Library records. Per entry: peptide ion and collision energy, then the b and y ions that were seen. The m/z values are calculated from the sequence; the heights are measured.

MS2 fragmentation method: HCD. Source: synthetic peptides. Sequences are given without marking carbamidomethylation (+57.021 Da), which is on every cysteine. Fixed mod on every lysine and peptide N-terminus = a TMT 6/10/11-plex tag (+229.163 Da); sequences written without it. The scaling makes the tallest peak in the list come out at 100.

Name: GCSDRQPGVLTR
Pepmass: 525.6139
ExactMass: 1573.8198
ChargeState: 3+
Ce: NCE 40
m_z: [175.119,273.174,276.167,287.192,321.700,389.251,403.195,447.222,463.780,467.224,488.319,521.294,534.254,544.261,545.341,593.795,642.393,644.825,649.281,700.861,770.452,805.382]
rel_int: [100,5,7,6,6,11,26,12,27,13,5,5,12,28,19,28,63,4,36,9,13,9]
ion: ["y1","y5++","y2","b1","y6++","y3","b5++","b2","y8++","b6++","y4","y9++","b3","b8++","y5","b9++","y6","y11++","b4","b11++","y7","b5"]

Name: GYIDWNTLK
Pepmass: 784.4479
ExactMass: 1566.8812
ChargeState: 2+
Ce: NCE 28
m_z: [287.192,376.276,450.255,489.360,563.339,590.407,678.366,704.450,864.445,890.530,978.488,1005.557,1079.536,1118.641,1192.620,1281.704]
rel_int: [9,40,22,13,21,14,100,16,12,75,11,22,11,8,13,3]
ion: ["b1","y1","b2","y2","b3","y3","b4","y4","b5","y5","b6","y6","b7","y7","b8","y8"]

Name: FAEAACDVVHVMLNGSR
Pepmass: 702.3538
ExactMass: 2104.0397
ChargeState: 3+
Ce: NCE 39
m_z: [175.119,262.151,319.172,377.239,433.215,448.276,457.237,506.771,546.299,556.306,577.318,648.355,665.327,677.340,693.834,714.861,719.393,764.872,776.408,780.381,829.393,836.923,864.911,879.423,913.467,922.455,994.450,1012.536,1093.519,1111.604,1192.587,1226.631,1386.662,1457.699]
rel_int: [10,2,7,10,11,12,37,3,20,2,35,62,22,94,2,7,54,1,85,3,1,1,1,10,78,2,100,25,38,5,31,5,3,2]
ion: ["y1","y2","y3","b1","y4","b2","y8++","y9++","y5","y10++","b3","b4","b10++","y6","y12++","b11++","b5","y14++","y7","b12++","y15++","b13++","y16++","b6","y8","b15++","b7","y9","b8","y10","b9","y11","y12","y13"]

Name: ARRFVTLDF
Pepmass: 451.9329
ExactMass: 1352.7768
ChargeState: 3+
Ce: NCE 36
m_z: [166.086,281.113,301.207,307.208,380.743,430.277,457.308,480.801,537.343,594.856]
rel_int: [100,23,3,13,10,14,4,51,31,53]
ion: ["y1","y2","b1","b3++","b4++","b5++","b2","b6++","b7++","b8++"]

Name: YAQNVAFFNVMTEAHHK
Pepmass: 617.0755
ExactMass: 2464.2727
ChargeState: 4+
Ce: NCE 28
m_z: [325.700,361.219,376.276,393.234,425.740,464.271,476.264,481.585,513.335,530.608,541.784,591.319,592.329,648.340,650.394,706.372,721.431,721.874,795.408,805.441,830.927,850.473,876.478,880.461,951.521,1023.546,1082.561]
rel_int: [4,3,13,4,2,14,15,2,15,4,41,24,40,56,10,100,6,50,57,19,67,3,30,2,6,8,5]
ion: ["y3++","y4++","y1","b1","y5++","b2","y6++","y10+++","y2","y11+++","y7++","y8++","b3","y9++","y3","b4","y4","y10++","y11++","b5","y12++","y5","b6","y13++","y6","b7","y7"]